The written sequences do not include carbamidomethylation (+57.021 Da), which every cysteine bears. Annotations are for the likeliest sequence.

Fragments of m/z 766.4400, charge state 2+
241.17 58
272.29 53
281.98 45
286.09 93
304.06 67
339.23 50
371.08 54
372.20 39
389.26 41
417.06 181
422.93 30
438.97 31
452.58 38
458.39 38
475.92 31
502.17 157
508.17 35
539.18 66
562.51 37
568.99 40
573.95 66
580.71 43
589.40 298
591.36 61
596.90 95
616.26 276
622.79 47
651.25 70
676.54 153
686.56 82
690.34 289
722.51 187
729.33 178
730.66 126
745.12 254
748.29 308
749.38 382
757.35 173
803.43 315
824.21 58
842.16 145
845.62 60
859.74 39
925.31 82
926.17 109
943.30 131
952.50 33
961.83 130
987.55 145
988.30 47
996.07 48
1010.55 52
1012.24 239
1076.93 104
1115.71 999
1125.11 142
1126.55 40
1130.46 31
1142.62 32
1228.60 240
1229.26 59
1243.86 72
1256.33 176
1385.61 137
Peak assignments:
502.17	y4
589.40	y5
690.34	y6
803.43	y7
987.55	y9
1115.71	y10
1228.60	y11
304.06	b2
417.06	b3
616.26	b5
729.33	b6
842.16	b7
943.30	b8
1385.61	b12
371.08	y3-H2O
286.09	b2-H2O
925.31	b8-H2O
1126.55	b10-NH3
757.35	p-H2O 2+
Suggested sequence: (ac)-NFIQAILTSLIEK
Certainty: highly likely
Chemical formula: C71H118N16O21; Calculated mass: 1530.8657 Da; Matched intensity: 50%; Bonds covered: 9 of 12; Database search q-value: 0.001; Neutral mass: 1530.865 Da; Order taken from the database: N1-F2, L10-E12

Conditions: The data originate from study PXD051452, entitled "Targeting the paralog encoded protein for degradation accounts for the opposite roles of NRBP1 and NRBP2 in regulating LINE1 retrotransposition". The biological material was derived from Homo sapiens. Sample conditions: strain: MCF-7; material: cells; extract: immunoprecipitate, in-gel trypsin digest. Proteins were digested with trypsin. MS2 resolution: low (0.5 m/z tolerance).